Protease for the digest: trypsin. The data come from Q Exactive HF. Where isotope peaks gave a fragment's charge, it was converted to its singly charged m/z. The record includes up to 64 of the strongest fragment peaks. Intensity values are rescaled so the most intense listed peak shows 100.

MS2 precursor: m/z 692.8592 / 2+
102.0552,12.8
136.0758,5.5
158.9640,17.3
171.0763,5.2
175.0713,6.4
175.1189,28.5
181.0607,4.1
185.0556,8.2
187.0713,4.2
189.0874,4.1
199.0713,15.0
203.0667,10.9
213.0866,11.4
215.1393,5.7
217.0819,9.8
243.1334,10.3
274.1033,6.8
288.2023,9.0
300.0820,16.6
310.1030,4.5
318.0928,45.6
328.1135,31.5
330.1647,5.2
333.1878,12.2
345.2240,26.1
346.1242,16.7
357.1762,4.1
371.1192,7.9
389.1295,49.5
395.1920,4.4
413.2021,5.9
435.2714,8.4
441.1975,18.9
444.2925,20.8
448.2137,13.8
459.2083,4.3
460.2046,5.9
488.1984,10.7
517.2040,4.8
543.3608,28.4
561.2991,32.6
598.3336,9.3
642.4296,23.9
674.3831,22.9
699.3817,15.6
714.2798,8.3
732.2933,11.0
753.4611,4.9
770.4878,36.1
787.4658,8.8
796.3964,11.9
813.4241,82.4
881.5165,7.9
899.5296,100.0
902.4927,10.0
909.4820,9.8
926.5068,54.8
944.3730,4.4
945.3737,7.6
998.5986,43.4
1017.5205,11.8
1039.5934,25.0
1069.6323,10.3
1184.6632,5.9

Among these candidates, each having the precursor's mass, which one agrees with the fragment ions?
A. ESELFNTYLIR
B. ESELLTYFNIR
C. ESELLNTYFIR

Select C (ESELLNTYFIR). Counting the matched b and y ions gives 7 for A, 8 for B and 11 for C.

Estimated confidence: confident, 99%
Identified fragments:
m/z 102.0552: a1
m/z 136.0758: imm(Y)
m/z 175.1189: y1
m/z 189.0874: a2
m/z 199.0713: b2-H2O
m/z 217.0819: b2
m/z 288.2023: y2
m/z 328.1135: b3-H2O
m/z 330.1647: int(SEL)
m/z 346.1242: b3
m/z 435.2714: y3
m/z 441.1975: b4-H2O
m/z 459.2083: b4
m/z 598.3336: y4
m/z 699.3817: y5
m/z 796.3964: y6-NH3
m/z 813.4241: y6
m/z 909.4820: y7-NH3
m/z 926.5068: y7
m/z 1039.5934: y8